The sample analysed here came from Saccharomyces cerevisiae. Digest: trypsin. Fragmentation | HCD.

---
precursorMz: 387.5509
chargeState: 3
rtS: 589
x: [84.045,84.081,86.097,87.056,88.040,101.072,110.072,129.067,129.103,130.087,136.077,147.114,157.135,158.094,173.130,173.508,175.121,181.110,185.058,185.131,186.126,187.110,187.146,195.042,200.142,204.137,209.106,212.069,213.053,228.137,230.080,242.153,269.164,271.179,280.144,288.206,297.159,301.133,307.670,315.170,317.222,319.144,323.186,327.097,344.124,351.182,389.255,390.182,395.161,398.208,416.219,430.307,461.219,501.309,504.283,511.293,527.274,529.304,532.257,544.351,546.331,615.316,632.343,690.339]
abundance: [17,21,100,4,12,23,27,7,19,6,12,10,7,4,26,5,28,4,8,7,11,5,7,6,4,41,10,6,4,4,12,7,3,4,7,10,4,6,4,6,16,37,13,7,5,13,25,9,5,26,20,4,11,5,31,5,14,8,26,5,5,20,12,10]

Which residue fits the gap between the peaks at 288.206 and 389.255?
Observed difference: 101.049. Matching residue: threonine (T). Residue mass: 101.048.

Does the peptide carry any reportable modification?
No, there is none to report.

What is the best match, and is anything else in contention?
#1 KGETLQDTIR	confident

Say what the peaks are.
y_1	175.121
y_2	288.206
y_3	389.255
y_4	504.283
y_5	632.343
b_2	186.126
b_3	315.170
b_4	416.219
b_5	529.304
y_1-NH3	158.094
y_2-NH3	271.179
y_5-NH3	615.316
y_5-H2O 2+	307.670
b_3-H2O	297.159
b_4-H2O	398.208
b_5-H2O	511.293
a_5	501.309
imm E-H2O	84.045
imm K-NH3	84.081
imm L/I	86.097
imm D	88.040
imm Q	101.072

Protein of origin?
Multifunctional protein URA2 (URA2, P07259), residues 1990 to 1999.

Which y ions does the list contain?
y1, y2, y3, y4 and y5.

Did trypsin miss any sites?
missed=1; after K1.